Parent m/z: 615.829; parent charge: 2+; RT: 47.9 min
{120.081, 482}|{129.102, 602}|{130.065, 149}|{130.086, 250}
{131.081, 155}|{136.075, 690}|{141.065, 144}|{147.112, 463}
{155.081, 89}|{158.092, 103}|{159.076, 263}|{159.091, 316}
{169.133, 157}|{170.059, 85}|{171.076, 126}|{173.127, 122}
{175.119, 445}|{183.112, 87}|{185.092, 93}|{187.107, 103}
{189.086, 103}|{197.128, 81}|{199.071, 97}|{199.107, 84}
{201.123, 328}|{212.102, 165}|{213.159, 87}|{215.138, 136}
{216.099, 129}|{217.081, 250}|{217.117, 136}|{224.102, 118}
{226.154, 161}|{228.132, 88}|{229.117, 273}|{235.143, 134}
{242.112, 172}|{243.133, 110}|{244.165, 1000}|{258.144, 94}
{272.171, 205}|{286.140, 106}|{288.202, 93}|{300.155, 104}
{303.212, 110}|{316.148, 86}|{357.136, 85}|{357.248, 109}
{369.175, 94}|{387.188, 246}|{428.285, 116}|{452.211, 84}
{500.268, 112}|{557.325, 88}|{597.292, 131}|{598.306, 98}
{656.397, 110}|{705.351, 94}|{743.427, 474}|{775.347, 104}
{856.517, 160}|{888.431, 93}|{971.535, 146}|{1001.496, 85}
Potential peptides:
#1 GTTDLSVEALPK (prob. 0.99)
Mods: none
Calculated monoisotopic mass: 1229.6503 Da
Bond coverage: 10 of 11
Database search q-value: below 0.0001
Protein: ESF1 homolog (Esf1, Q3V1V3)
Protein positions: 173-184
Neutral mass: 1229.643 Da
Ion assignments: 129.102 [y_1-H2O], 130.086 [y_1-NH3], 131.081 [a_2], 141.065 [b_2-H2O], 147.112 [y_1], 159.076 [b_2], 226.154 [y_2-H2O], 242.112 [b_3-H2O], 244.165 [y_2], 300.155 [internal-VEA], 316.148 [internal-DLS], 357.136 [b_4-H2O], 357.248 [y_3], 387.188 [internal-SVEA], 428.285 [y_4], 557.325 [y_5], 656.397 [y_6], 743.427 [y_7], 856.517 [y_8], 971.535 [y_9]

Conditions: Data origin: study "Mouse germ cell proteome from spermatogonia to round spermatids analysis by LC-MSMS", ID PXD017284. Sampled organism(s): Mus musculus. Sample conditions: material: male germ cells; time: round spermatids; fraction: fraction 1. Peptides were generated by digestion with trypsin. Recorded with HCD fragmentation (instrument: Q Exactive HF).